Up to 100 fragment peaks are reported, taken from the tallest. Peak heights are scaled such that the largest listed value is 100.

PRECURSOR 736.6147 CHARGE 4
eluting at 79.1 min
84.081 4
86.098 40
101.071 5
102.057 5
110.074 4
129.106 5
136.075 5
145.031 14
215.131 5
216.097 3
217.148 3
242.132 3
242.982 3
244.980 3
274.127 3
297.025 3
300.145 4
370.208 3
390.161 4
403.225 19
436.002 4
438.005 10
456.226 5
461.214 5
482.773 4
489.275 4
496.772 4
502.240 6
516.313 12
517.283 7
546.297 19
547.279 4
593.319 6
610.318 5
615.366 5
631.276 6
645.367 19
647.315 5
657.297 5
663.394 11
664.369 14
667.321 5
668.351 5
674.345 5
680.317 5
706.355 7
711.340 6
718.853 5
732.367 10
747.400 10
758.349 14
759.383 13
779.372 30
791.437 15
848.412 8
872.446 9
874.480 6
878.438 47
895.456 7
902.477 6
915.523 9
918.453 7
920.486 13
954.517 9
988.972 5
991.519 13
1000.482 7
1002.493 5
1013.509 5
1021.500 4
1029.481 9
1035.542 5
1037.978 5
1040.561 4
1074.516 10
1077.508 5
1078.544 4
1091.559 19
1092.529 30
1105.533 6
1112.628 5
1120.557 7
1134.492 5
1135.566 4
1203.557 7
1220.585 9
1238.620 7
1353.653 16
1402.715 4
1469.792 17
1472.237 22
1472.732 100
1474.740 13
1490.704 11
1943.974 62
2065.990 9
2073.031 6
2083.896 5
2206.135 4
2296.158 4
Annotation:
y3 +VER 403.225
y4 +I 516.313
y8 915.523
y10 +C[Carbamidomethyl]Y 1238.620
y11 +D 1353.653
y12 +H 1490.704
y15++ +SLV 895.456
y17 +PG 1943.974
y18 +E 2073.031
b4 370.208
b7 +DC[Carbamidomethyl]L 758.349
b9 +LE 1000.482
p-NH3++++ 732.367
Imm-K-NH3 84.081
Imm-L/I 86.098
Imm-Q 101.071
Imm-H 110.074
Imm-Y 136.075
Matches: {"LGAQDC[Carbamidomethyl]LLEPGSLVHDC[Carbamidomethyl]YGKDVIVER": "90%"}
Modifications: carbamidomethylation on C6 and carbamidomethylation on C17
Molecular formula: C126H203N35O42S2
Theoretical neutral mass: 2942.4266 Da
Error: +1.0 ppm
Matched intensity: 24%
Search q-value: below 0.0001
Neutral mass: 2942.430 Da
Order not shown by the fragments: L1-Q4, D5-L7, P10-G11, S12-V14, C17-Y18, G19-V22, V24-R26

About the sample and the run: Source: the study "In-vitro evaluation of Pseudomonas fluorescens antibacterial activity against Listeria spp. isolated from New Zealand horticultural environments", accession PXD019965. Organism of origin: Pseudomonas fluorescens. Sample details: material: cells; medium: BHI broth; time: 24 h growth; extract: whole-cell lysate, tryptic digest. Peptides were produced with trypsin as the protease. Data were collected on TripleTOF 6600.